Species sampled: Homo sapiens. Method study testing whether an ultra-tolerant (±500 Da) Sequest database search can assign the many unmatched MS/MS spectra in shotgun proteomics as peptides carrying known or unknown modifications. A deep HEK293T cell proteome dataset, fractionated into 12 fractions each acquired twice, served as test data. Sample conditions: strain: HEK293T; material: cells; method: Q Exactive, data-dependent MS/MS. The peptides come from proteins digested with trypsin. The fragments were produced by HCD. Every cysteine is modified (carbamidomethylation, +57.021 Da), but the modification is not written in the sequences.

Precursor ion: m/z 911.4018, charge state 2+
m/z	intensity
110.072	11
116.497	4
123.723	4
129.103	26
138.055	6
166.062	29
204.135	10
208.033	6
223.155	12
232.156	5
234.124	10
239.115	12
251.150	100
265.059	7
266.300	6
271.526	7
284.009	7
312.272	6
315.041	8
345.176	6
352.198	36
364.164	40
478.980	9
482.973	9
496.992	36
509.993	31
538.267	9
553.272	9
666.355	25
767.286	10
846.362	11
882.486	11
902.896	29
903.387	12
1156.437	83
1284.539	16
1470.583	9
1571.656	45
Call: IHTGEKPYQ(+0.98)CNECGK
Confidence in the match: unlikely, 25%
Also possible: LHTGEKPYQ(+0.98)CNECGK, unlikely, 15%
Leucine and isoleucine cannot be told apart here.
Measured neutral mass: 1820.789 Da
Fragment matches (best match):
- y2, 204.14
- y3, 364.16
- y6, 767.29
- y9, 1156.44
- y10, 1284.54
- y12, 1470.58
- y13, 1571.66
- b2, 251.15
- b3, 352.20
- b5, 538.27
- b6, 666.36
- y1-H2O, 129.10
- a2, 223.16
- parent-NH3++, 902.90
- internal HT, 239.12
- H immonium, 110.07